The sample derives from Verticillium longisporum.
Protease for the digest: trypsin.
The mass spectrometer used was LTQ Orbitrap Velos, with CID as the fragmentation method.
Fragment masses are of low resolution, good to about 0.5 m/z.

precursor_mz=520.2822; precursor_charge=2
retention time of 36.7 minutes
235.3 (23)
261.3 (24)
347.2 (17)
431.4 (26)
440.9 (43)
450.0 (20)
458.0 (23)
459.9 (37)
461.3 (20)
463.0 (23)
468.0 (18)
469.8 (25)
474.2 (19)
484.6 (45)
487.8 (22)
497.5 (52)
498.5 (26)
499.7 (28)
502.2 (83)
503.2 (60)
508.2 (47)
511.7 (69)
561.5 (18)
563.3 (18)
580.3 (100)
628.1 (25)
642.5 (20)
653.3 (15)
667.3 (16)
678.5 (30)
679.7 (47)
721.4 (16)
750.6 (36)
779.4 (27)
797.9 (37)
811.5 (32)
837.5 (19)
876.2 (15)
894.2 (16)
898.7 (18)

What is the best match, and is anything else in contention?
AAFAVFATNK [99%]

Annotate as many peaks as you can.
261.3,y2
511.7,parent-H2O 2+
563.3,y5-NH3
580.3,y5
678.5,b7
679.7,y6
750.6,y7
779.4,b8